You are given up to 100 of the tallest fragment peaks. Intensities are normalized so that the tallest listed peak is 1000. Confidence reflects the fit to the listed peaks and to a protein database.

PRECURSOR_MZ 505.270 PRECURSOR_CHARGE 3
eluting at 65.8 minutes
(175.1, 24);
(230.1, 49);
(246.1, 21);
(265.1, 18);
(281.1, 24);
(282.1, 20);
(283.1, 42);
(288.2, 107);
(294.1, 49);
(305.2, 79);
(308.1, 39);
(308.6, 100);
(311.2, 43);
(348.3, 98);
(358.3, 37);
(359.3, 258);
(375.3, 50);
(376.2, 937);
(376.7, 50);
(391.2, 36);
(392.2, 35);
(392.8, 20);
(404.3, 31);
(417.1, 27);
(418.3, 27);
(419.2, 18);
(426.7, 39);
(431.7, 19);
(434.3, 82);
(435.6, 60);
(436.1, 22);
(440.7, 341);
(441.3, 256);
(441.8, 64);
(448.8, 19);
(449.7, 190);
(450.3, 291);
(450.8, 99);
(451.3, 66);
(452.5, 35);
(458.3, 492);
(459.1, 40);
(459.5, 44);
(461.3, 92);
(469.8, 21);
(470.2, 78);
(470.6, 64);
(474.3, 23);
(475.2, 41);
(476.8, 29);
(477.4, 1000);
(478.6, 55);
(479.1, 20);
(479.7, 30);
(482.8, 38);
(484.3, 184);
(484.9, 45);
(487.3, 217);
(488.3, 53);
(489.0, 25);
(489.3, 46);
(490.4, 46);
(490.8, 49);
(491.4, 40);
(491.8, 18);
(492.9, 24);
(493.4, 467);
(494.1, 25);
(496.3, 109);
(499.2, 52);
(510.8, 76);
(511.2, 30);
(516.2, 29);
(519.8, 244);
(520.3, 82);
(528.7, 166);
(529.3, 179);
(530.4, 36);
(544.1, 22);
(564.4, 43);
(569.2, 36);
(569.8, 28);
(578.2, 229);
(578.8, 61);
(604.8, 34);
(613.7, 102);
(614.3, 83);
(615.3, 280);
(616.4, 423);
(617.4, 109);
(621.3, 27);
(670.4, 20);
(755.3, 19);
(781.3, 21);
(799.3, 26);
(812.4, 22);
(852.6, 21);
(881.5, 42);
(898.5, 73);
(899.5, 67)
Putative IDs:
#1 AHC[Carbamidomethyl]FVPSVSAVALR: secure, 99%
Modified residues: carbamidomethylation on C3 | Cleavages seen: 9 of 13 | Protein's organism: Streptomyces formicae | Measured neutral mass: 1512.788 Da | Order not shown by the fragments: A1-F4, P6-S7
Assignments: 175.1 y1 | 288.2 y2 | 359.3 y3 | 458.3 y4 | 529.3 y5 | 616.4 y6 | 358.3 y7++ | 516.2 b4 | 615.3 b5 | 799.3 b7 | 898.5 b8 | 449.7 b8++ | 493.4 b9++ | 528.7 b10++ | 578.2 b11++ | 613.7 b12++ | 440.7 b8-H2O++ | 484.3 b9-H2O++ | 519.8 b10-H2O++ | 530.4 y5 isotope | 617.4 y6 isotope

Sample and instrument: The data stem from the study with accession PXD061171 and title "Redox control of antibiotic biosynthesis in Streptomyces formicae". The biological material was derived from Streptomyces formicae. Experimental condition: material: whole-cell biomass; medium: SFM agar; time: 5 days growth. The protease here was trypsin. Fragmentation: CID; instrument: Orbitrap Eclipse. Fragments were measured at unit resolution, so match them within 0.5 m/z.